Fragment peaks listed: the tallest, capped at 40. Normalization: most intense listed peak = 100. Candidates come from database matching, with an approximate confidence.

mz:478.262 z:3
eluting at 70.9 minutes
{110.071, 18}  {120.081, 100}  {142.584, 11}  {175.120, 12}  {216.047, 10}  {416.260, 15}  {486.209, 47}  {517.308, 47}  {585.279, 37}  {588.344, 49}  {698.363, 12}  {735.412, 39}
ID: HYNAVIFATGAIR
Certainty: near certain
Modified residues: none; Calculated mass: 1431.7623 Da
Peak assignments: 175.12 = y1 +R; 416.26 = y4 +GAI; 517.31 = y5 +T; 588.34 = y6 +A; 735.41 = y7 +F; 486.21 = b4; 585.28 = b5 +V; 698.36 = b6 +I; 110.07 = imm H; 120.08 = imm F

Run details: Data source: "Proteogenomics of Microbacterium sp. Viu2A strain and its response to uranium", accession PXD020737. The sample was taken from Microbacterium sp. Proteins separated briefly by SDS-PAGE, excised as polyacrylamide bands, trypsin-digested; peptides analysed by nanoLC-MS/MS on a Q Exactive HF with a 180-min gradient. The sample: strain: Viu2A. Digestion enzyme: trypsin. MS instrument: Q Exactive HF.